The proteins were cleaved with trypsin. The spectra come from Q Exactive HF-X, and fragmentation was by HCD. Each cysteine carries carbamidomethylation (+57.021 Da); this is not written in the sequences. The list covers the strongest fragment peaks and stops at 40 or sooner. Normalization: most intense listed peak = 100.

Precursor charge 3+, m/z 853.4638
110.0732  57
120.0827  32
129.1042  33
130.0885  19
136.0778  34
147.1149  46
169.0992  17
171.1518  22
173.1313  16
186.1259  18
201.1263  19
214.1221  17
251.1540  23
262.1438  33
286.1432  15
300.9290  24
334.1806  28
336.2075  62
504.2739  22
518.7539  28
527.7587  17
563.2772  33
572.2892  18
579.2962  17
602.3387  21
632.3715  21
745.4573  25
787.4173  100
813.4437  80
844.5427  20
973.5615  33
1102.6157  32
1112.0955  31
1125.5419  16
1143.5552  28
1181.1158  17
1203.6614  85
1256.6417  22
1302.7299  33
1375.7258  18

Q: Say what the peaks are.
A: 147.11 [y1 +K], 262.14 [y2 +D], 504.27 [y4 +EI], 632.37 [y5 +K], 745.46 [y6 +L], 973.56 [y8 +EV], 1102.62 [y9 +E], 1203.66 [y10 +T], 602.34 [y10²⁺], 1302.73 [y11 +V], 1112.10 [y21²⁺], 787.42 [y22³⁺ +H], 336.21 [b3 +VVH], 579.30 [b6 +GGE], 1143.56 [b12], 572.29 [b12²⁺], 1256.64 [b13 +L], 129.10 [y1-H2O], 130.09 [y1-NH3], 527.76 [b11-H2O²⁺], 1125.54 [b12-H2O], 563.28 [b12-H2O²⁺], 171.15 [a2], 173.13 [VT-CO internal], 201.13 [VT internal], 110.07 [imm H], 120.08 [imm F]

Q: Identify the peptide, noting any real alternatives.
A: VVHGGETFASSALVTEEVLKEIDK, 99%